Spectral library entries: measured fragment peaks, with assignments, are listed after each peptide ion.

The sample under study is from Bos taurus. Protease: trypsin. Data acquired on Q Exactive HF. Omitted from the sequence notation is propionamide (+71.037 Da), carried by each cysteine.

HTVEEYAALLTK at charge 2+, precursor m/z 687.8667
* m/z: 102.0550 Int.: 137 = E immonium
* m/z: 110.0716 Int.: 1000 = H immonium
* m/z: 120.0809 Int.: 122
* m/z: 129.1029 Int.: 206 = y1-H2O
* m/z: 130.0865 Int.: 88 = y1-NH3
* m/z: 138.0666 Int.: 65
* m/z: 147.1130 Int.: 270 = y1
* m/z: 166.0975 Int.: 78
* m/z: 173.0922 Int.: 89
* m/z: 175.1189 Int.: 142
* m/z: 195.0872 Int.: 116
* m/z: 197.1284 Int.: 129 = internal LT-H2O
* m/z: 199.1807 Int.: 93 = internal LL-CO
* m/z: 201.0873 Int.: 422
* m/z: 201.1220 Int.: 66 = internal TV
* m/z: 211.1192 Int.: 106 = a2
* m/z: 212.9683 Int.: 160
* m/z: 215.1391 Int.: 825 = internal LT
* m/z: 225.1236 Int.: 100
* m/z: 227.1747 Int.: 118 = internal LL
* m/z: 230.1496 Int.: 103 = y2-H2O
* m/z: 239.1135 Int.: 592 = b2
* m/z: 243.1349 Int.: 290
* m/z: 248.1605 Int.: 411 = y2
* m/z: 268.1653 Int.: 96
* m/z: 288.1186 Int.: 71
* m/z: 296.1609 Int.: 205
* m/z: 314.1695 Int.: 88
* m/z: 338.1822 Int.: 93 = b3
* m/z: 361.2451 Int.: 190 = y3
* m/z: 415.6864 Int.: 91 = b7++
* m/z: 423.2318 Int.: 64
* m/z: 451.2054 Int.: 71 = b8++
* m/z: 474.3266 Int.: 95 = y4
* m/z: 510.2666 Int.: 198
* m/z: 545.3646 Int.: 84 = y5
* m/z: 581.3047 Int.: 231
* m/z: 678.8613 Int.: 841 = parent-H2O++
* m/z: 728.3714 Int.: 230
* m/z: 729.3731 Int.: 316
* m/z: 830.3658 Int.: 62 = b7
* m/z: 843.3979 Int.: 132
* m/z: 844.4034 Int.: 212
* m/z: 883.3928 Int.: 133 = b8-H2O
* m/z: 901.4061 Int.: 306 = b8
* m/z: 902.3900 Int.: 67
* m/z: 908.5106 Int.: 85 = y8
* m/z: 930.4337 Int.: 258
* m/z: 931.4352 Int.: 598
* m/z: 996.4726 Int.: 104 = b9-H2O
* m/z: 997.4928 Int.: 63
* m/z: 1014.4802 Int.: 197 = b9
* m/z: 1035.4133 Int.: 78
* m/z: 1037.5479 Int.: 118 = y9
* m/z: 1042.4725 Int.: 85
* m/z: 1059.4561 Int.: 98
* m/z: 1060.4868 Int.: 271
* m/z: 1061.4742 Int.: 112
* m/z: 1109.5594 Int.: 103 = b10-H2O
* m/z: 1130.5146 Int.: 95
* m/z: 1131.5129 Int.: 502
* m/z: 1136.6166 Int.: 261 = y10
* m/z: 1237.6654 Int.: 177 = y11
* m/z: 1247.6455 Int.: 68
Confidence: confident

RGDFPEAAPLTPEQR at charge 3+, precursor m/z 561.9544
* m/z: 120.0812 Int.: 257 = F immonium
* m/z: 129.1023 Int.: 156
* m/z: 130.0501 Int.: 287
* m/z: 130.0867 Int.: 45
* m/z: 136.0755 Int.: 181
* m/z: 147.0766 Int.: 578
* m/z: 147.1133 Int.: 50
* m/z: 175.1193 Int.: 167 = y1
* m/z: 183.1494 Int.: 325 = internal PL-CO
* m/z: 185.0555 Int.: 48
* m/z: 187.0712 Int.: 176
* m/z: 187.1442 Int.: 247 = internal LT-CO
* m/z: 211.1444 Int.: 291 = internal PL
* m/z: 215.1391 Int.: 172 = internal LT
* m/z: 227.1025 Int.: 51 = internal PE
* m/z: 244.0927 Int.: 90
* m/z: 244.1662 Int.: 93
* m/z: 245.0770 Int.: 93
* m/z: 247.1071 Int.: 51
* m/z: 262.1039 Int.: 319
* m/z: 265.1414 Int.: 127 = y4++
* m/z: 287.1435 Int.: 158 = b5++
* m/z: 298.1040 Int.: 55
* m/z: 303.1772 Int.: 206 = y2
* m/z: 306.6584 Int.: 62 = y5-H2O++
* m/z: 312.1926 Int.: 159 = internal PLT
* m/z: 315.1312 Int.: 61
* m/z: 329.1566 Int.: 158 = b3
* m/z: 333.1392 Int.: 103
* m/z: 340.1242 Int.: 57
* m/z: 341.1088 Int.: 98
* m/z: 351.6646 Int.: 126 = b6++
* m/z: 358.1357 Int.: 110
* m/z: 387.1824 Int.: 121 = b7++
* m/z: 411.7276 Int.: 220 = y7-H2O++
* m/z: 412.1802 Int.: 126
* m/z: 420.7322 Int.: 384 = y7++
* m/z: 422.6994 Int.: 55 = b8++
* m/z: 439.1925 Int.: 77
* m/z: 440.1756 Int.: 132
* m/z: 447.2343 Int.: 46
* m/z: 457.2037 Int.: 144
* m/z: 476.2245 Int.: 281 = b4
* m/z: 519.2126 Int.: 91
* m/z: 520.2049 Int.: 69
* m/z: 529.2740 Int.: 642 = y4
* m/z: 586.2893 Int.: 87
* m/z: 630.3218 Int.: 553 = y5
* m/z: 634.2433 Int.: 67
* m/z: 674.3253 Int.: 48 = a6
* m/z: 702.3191 Int.: 659 = b6
* m/z: 743.4033 Int.: 256 = y6
* m/z: 745.3685 Int.: 107
* m/z: 746.3606 Int.: 56 = b14-H2O++
* m/z: 773.3563 Int.: 624 = b7
* m/z: 790.3409 Int.: 50
* m/z: 794.3691 Int.: 121
* m/z: 816.4005 Int.: 411 = a8
* m/z: 822.4424 Int.: 61 = y7-H2O
* m/z: 826.3820 Int.: 46 = b8-H2O
* m/z: 840.4560 Int.: 1000 = y7
* m/z: 844.3942 Int.: 736 = b8
* m/z: 876.4151 Int.: 94
* m/z: 907.4541 Int.: 82
Confidence: confident